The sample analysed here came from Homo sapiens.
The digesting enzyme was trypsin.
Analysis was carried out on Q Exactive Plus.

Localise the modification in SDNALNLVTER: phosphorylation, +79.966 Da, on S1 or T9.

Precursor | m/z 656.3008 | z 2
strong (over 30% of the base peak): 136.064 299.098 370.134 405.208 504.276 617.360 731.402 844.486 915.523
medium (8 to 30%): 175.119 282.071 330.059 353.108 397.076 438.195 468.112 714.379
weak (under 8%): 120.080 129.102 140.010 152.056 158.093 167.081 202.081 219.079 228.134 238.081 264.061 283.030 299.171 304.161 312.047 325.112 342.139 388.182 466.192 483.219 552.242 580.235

Assigned site S1: S[Phospho]DNALNLVTER. y(6)+ at 731.402, y(7)+ at 844.486 and y(8)+ at 915.523: consistent with S1, not with T9.

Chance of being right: 99%
Peak assignments:
140.010,a(1)+
158.093,y(1)-NH3+
175.119,y(1)+
228.134,int. LN
283.030,b(2)+
299.098,b(3)-H3PO4+
299.171,int. NAL
304.161,y(2)+
370.134,b(4)-H3PO4+
388.182,y(3)-NH3+
397.076,b(3)+
405.208,y(3)+
468.112,b(4)+
483.219,b(5)-H3PO4+
504.276,y(4)+
617.360,y(5)+
714.379,y(6)-NH3+
731.402,y(6)+
844.486,y(7)+
915.523,y(8)+